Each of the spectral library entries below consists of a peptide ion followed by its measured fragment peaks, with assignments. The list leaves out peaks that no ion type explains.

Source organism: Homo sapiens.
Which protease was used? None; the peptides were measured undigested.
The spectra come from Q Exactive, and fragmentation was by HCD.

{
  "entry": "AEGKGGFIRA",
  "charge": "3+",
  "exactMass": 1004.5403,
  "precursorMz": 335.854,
  "m_z": [84.045, 84.081, 86.097, 102.055, 120.081, 173.092, 201.087, 246.157, 359.240, 374.727, 403.238, 458.754, 467.759, 506.310, 563.336, 620.352],
  "intensity": [1353, 3044, 10000, 2720, 2815, 3186, 1012, 415, 664, 983, 1858, 3108, 964, 353, 848, 5825],
  "label": ["immonium E-18", "immonium K-17", "immonium L/I", "immonium E", "immonium F", "a2", "b2", "y2", "y3", "y7^2", "y8^2", "b9^2", "y9^2", "y4", "y5", "y6"]
}
Estimated confidence: 0.99

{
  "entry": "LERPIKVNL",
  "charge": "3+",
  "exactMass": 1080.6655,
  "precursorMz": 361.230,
  "m_z": [84.045, 84.081, 86.097, 102.055, 132.102, 215.139, 229.118, 246.145, 286.150, 409.767, 420.280, 467.281, 475.794, 476.289, 484.799, 496.290, 609.372],
  "intensity": [1171, 784, 10000, 511, 717, 510, 282, 291, 268, 221, 659, 237, 412, 577, 3123, 211, 229],
  "label": ["immonium E-18", "immonium K-17", "immonium L/I", "immonium E", "y1", "a2", "y2-17", "y2", "internal ER", "b7-18^2", "y7^2", "b8-17^2", "b8^2", "y8-17^2", "y8^2", "b4", "b5"]
}
Estimated confidence: 0.99

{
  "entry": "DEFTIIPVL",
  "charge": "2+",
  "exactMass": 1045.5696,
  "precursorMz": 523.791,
  "m_z": [84.045, 86.097, 102.055, 120.081, 132.102, 169.134, 197.129, 215.140, 217.082, 231.113, 231.171, 245.077, 249.123, 310.212, 328.223, 344.196, 362.208, 392.145, 441.309, 475.183, 493.194, 578.286, 588.267, 606.277, 701.351, 719.362],
  "intensity": [407, 10000, 526, 4448, 6611, 3987, 5410, 577, 2827, 432, 1242, 3311, 387, 407, 5874, 1342, 573, 1067, 800, 4788, 2048, 456, 5366, 2014, 1150, 1416],
  "label": ["immonium E-18", "immonium L/I", "immonium E", "immonium F", "y1", "internal PV-28", "internal PV", "internal TI", "a2", "internal FT-18", "y2", "b2", "internal FT", "y3-18", "y3", "internal FTI-18", "internal FTI", "b3", "y4", "b4-18", "b4", "a5", "b5-18", "b5", "b6-18", "b6"]
}
Estimated confidence: 0.99

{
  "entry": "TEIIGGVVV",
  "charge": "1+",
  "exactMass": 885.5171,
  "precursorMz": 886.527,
  "m_z": [72.081, 86.096, 214.119, 217.155, 231.097, 313.187, 327.203, 344.181, 457.266, 496.274, 553.298, 571.308, 642.385, 652.366, 670.376, 769.445],
  "intensity": [2285, 6615, 1718, 1520, 5187, 4112, 4244, 10000, 2383, 1205, 2317, 3113, 3151, 2750, 6087, 1477],
  "label": ["immonium V", "immonium L/I", "internal GGV", "y2", "b2", "internal GGVV", "internal IGGV", "b3", "b4", "b5-18", "b6-18", "b6", "a7", "b7-18", "b7", "b8"]
}
Estimated confidence: 0.99